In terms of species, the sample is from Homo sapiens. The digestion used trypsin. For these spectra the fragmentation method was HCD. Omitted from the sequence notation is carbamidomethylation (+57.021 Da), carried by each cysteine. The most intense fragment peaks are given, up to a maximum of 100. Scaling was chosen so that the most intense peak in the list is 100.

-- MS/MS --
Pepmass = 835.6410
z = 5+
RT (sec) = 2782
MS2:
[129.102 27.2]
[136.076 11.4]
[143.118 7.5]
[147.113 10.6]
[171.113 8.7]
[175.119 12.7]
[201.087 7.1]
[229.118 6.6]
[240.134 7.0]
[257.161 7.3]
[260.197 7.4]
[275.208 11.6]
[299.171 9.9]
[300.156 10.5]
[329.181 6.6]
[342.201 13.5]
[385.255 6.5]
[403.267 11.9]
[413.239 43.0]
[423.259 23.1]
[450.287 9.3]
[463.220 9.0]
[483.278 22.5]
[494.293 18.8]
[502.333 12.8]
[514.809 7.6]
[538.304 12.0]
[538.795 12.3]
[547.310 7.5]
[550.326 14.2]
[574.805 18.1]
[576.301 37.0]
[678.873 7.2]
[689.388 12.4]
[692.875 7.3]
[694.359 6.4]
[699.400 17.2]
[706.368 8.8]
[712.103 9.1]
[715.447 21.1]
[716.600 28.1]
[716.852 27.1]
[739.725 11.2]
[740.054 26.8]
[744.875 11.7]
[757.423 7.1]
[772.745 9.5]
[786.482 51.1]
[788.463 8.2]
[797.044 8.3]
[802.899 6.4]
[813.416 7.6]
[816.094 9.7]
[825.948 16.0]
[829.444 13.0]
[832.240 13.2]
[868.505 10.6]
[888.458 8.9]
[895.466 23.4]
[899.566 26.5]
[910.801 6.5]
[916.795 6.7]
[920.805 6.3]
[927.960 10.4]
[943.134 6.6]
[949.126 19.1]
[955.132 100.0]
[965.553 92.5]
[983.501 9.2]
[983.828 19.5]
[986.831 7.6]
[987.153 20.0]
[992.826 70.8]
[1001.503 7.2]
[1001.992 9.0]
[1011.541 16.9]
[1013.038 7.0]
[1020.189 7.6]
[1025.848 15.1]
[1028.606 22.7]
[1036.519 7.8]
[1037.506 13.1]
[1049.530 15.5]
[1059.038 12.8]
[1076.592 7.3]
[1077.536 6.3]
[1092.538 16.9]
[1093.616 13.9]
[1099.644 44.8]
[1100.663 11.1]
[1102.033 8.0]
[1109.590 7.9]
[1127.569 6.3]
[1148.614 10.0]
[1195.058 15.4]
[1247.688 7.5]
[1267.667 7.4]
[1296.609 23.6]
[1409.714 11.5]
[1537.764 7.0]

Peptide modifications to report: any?
No, nothing to report.

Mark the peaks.
147.113,y1 +K
275.208,y2 +K
403.267,y3 +Q
502.333,y4 +V
715.447,y6 +NV
786.482,y7 +A
899.566,y8 +I
450.287,y8²⁺
1028.606,y9 +E
514.809,y9²⁺
1099.644,y10 +A
550.326,y10²⁺
757.423,y14²⁺
413.239,b4
813.416,b7 +RED
1011.541,b9 +VV
1148.614,b10 +H
574.805,b10²⁺
1247.688,b11 +V
692.875,b12²⁺ +H
895.466,b15²⁺ +KYN
1059.038,b18²⁺ +PTE
706.368,b18³⁺
772.745,b20³⁺ +KA
916.795,b24³⁺
955.132,b25³⁺ +D
992.826,b26³⁺ +L
1025.848,b27³⁺ +V
1049.530,b28³⁺ +A
1092.538,b29³⁺ +E
129.102,y1-H2O
385.255,y3-H2O
829.444,b14-H2O²⁺
832.240,p-NH3⁵⁺
143.118,internal-LG-CO
171.113,internal-LG
201.087,internal-AE
229.118,internal-DL
257.161,internal-QK
299.171,internal-IAN
300.156,internal-LGE
329.181,internal-EKA
136.076,immonium Y

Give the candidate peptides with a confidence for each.
LLGEREDVVHVHKYNPTEKAESESDLVAEIANVVQKK
Est. probability: 0.99

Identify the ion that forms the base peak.
At m/z 955.132 the ion is b25³⁺, which denotes the first 25 residues (LLGEREDVVHVHKYNPTEKAESESD), charge 3+.

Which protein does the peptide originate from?
Peptidyl-glycine alpha-amidating monooxygenase (PAM, P19021), residues 397 to 433.

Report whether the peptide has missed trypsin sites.
After R5, K13, K19 and K36; 4 in total.

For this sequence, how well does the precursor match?
Compared with the calculated m/z (835.6414), the error amounts to -0.5 ppm.